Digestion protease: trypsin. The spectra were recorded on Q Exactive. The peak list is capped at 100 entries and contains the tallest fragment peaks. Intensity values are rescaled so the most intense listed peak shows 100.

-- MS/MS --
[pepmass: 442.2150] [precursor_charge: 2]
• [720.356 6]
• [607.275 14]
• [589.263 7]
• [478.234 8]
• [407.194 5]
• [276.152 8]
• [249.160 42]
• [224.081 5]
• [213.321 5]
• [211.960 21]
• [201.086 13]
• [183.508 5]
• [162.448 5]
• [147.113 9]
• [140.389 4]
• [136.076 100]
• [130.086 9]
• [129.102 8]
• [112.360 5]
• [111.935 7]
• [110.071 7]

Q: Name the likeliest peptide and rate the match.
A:
1) YIEAMEK (secure)

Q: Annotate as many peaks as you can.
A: [(136.076, "Y immonium"), (249.160, "a2"), (607.275, "y5"), (201.086, "internal EA"), (130.086, "y1-NH3"), (147.113, "y1"), (276.152, "y2"), (129.102, "y1-H2O"), (478.234, "y4"), (589.263, "y5-H2O"), (720.356, "y6"), (407.194, "y3")]

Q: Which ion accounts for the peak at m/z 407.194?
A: At m/z 407.194: y3, corresponding to the last 3 residues (MEK), charge 1+.

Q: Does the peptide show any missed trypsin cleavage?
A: Missed cleavages: none.

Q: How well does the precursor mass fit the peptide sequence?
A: A theoretical m/z of 442.2151 puts the error at -0.3 ppm.